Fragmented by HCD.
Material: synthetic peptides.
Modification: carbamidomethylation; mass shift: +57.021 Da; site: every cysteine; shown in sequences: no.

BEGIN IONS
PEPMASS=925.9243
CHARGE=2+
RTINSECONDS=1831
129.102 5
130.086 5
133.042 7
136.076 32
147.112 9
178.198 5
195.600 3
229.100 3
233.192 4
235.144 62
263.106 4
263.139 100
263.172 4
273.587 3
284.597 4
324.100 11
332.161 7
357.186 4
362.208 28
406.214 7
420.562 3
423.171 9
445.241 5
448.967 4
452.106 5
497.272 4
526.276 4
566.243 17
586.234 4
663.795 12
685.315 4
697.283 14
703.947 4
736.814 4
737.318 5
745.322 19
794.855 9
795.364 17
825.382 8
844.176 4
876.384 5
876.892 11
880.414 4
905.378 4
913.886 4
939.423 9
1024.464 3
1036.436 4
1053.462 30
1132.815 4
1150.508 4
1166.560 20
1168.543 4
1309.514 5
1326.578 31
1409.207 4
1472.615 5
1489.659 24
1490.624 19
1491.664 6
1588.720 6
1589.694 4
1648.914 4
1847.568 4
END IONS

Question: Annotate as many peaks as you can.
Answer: y1 +K (147.112); y3 +CV (406.214); y4 +C (566.243); y5 +M (697.283); y6 +K (825.382); y7 +N (939.423); y8 +N (1053.462); y9 +I (1166.560); y10 +C (1326.578); y10²⁺ (663.795); y11 +Y (1489.659); y11²⁺ (745.322); y12 +V (1588.720); y12²⁺ (794.855); y13²⁺ +Y (876.384); b2 +VY (263.139); b3 +V (362.208); y1-H2O (129.102); y1-NH3 (130.086); y8-NH3 (1036.436); y11-NH3 (1472.615); y11-NH3²⁺ (736.814); a2 (235.144); int YC (324.100); int NNK (357.186); int VYC (423.171); int MCC (452.106); int YVYC (586.234); Imm-C(cam) (133.042); Imm-Y (136.076); y11-NH3²⁺ isotope (737.318); y12²⁺ isotope (795.364); y13²⁺ isotope (876.892)

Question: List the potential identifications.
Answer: VYVYCINNKMCCVK (prob. 99%)

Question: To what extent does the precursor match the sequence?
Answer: Error in ppm: -0.4 (calculated m/z 925.9246).

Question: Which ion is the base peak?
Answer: The ion observed at m/z 263.139 is b2. It represents the first 2 residues (VY), charge 1+.

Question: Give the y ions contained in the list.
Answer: y1, y3, y4, y5, y6, y7, y8, y9, y10, y11, y12 and y13.